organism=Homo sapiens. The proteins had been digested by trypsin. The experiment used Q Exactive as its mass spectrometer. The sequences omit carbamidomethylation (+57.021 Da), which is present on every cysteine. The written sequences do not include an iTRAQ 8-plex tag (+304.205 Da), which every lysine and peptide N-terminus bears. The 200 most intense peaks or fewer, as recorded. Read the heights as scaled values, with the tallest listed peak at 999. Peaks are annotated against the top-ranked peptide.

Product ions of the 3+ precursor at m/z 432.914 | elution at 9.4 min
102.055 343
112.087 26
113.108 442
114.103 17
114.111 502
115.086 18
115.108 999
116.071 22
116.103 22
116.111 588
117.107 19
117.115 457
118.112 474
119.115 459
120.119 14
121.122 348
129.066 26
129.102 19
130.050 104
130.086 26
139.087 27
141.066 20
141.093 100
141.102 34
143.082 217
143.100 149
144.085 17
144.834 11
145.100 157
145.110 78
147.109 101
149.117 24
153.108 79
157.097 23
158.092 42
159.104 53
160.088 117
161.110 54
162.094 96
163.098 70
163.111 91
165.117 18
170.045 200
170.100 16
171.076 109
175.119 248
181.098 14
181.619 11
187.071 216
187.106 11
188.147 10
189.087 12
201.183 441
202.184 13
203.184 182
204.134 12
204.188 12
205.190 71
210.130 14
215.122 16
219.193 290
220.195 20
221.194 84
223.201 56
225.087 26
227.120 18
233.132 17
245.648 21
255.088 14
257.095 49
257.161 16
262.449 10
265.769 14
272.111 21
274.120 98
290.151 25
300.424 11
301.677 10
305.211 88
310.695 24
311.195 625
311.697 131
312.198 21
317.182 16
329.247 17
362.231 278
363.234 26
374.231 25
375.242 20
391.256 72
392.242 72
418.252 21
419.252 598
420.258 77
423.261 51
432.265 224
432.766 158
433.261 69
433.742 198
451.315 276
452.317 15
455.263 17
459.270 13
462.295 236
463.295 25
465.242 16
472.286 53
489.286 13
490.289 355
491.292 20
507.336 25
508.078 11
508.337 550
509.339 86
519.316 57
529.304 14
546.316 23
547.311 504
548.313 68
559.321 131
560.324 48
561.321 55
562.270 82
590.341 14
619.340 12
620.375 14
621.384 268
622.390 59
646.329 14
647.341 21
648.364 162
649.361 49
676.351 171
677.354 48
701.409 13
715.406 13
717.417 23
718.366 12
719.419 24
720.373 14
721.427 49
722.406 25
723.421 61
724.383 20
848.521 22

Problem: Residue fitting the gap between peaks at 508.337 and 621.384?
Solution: Spacing 113.047 -> proline (P) with oxidation, residue mass 113.048.

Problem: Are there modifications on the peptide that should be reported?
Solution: Yes. Modification list: oxidation on P6.

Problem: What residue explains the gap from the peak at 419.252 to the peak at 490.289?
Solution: The observed gap, 71.037, agrees with the residue mass of alanine (A), 71.037.

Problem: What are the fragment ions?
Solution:
y1 +K 451.315
y2 +G 508.337
y3 +P[Oxidation] 621.384
y3²⁺ 311.195
b1 +G 362.231
b2 +G 419.252
b3 +A 490.289
b4 +G 547.311
b5 +E 676.351
b4-H2O 529.304
a2 391.256
a3 462.295
a4 519.316
int. GA 129.066
int. P[Oxidation]G-CO 143.082
int. P[Oxidation]G 171.076
int. GE 187.071
imm E 102.055
cleaved tag 305.211
tag reporter 113.108
tag reporter 114.103
tag reporter 114.111
tag reporter 115.108
tag reporter 116.103
tag reporter 116.111
tag reporter 117.107
tag reporter 117.115
tag reporter 118.112
tag reporter 119.115
tag reporter 120.119
tag reporter 121.122
int. P[Oxidation]G-CO iso1 144.085
y3²⁺ iso1 311.697
y3²⁺ iso2 312.198
b1 iso1 363.234
b2 iso1 420.258
y1 iso1 452.317
a3 iso1 463.295
b3 iso1 491.292
y2 iso1 509.339
b4 iso1 548.313
y3 iso1 622.390
b5 iso1 677.354

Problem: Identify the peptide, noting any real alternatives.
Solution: GGAGEP[Oxidation]GK 90%

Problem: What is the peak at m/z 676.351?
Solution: Peak at m/z 676.351, assigned b5: the first 5 residues (GGAGE), charge 1+.

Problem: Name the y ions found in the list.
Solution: y1, y2 and y3.

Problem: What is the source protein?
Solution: Collagen alpha-1(III) chain (COL3A1, P02461), residues 429 to 436 (not unique: other genes encoding it, 1).